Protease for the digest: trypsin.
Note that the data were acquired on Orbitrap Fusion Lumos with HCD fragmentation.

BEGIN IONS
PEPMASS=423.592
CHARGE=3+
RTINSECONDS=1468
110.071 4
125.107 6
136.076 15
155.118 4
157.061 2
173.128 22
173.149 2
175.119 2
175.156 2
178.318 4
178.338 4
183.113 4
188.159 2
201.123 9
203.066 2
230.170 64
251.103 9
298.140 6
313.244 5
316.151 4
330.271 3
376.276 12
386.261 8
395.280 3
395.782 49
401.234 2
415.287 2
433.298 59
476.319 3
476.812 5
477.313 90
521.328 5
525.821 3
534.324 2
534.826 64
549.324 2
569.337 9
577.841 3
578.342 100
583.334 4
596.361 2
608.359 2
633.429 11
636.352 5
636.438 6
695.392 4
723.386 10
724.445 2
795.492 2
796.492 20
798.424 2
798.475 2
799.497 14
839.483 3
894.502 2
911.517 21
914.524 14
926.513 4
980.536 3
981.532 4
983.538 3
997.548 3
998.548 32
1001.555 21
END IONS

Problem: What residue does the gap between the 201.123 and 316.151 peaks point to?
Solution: The spacing comes out at 115.028. That corresponds to aspartate (D), residue mass 115.027.

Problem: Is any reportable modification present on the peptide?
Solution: Yes, the peptide has a TMT 6/10/11-plex tag on K5 and a TMT 6/10/11-plex tag on K7.

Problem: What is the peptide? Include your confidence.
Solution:
* LSDYK[TMT6plex]GK[TMT6plex], secure

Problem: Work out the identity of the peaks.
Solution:
136.076,imm(Y)
173.128,a2
183.113,b2-18
201.123,b2
203.066,SD internal
230.170,cleaved tag
298.140,b3-18
316.151,b3
376.276,y1
395.782,y3^2
415.287,y2-18
433.298,y2
477.313,y4^2
521.328,YK[TMT6plex] internal
525.821,y5-18^2
534.826,y5^2
569.337,y6-18^2
578.342,y6^2
636.352,DYK[TMT6plex] internal
723.386,SDYK[TMT6plex] internal